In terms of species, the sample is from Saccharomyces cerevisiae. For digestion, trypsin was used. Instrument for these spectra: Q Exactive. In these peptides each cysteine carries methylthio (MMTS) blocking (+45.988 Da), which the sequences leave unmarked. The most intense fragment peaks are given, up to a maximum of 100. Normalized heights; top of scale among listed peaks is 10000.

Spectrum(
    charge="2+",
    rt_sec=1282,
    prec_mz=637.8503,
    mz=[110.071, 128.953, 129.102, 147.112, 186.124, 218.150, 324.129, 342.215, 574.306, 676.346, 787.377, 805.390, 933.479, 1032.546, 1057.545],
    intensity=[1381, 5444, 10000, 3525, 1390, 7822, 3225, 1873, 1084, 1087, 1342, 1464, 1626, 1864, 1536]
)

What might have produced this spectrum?
KNVKEEETVAK, probability 99%

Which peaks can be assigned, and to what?
  129.10 y1-H2O
  147.11 y1
  218.15 y2
  342.22 b3
  676.35 y6
  787.38 y7-H2O
  805.39 y7
  933.48 y8
  1032.55 y9
  1057.55 b9

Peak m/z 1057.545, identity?
At m/z 1057.545: b9, corresponding to the first 9 residues (KNVKEEETV), charge 1+.

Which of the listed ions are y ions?
y1, y2, y6, y7, y8 and y9.

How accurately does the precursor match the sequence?
Error in ppm: -1.4 (calculated m/z 637.8512).

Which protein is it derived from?
Small ribosomal subunit protein eS8A (RPS8A, P0CX39), residues 125 to 135.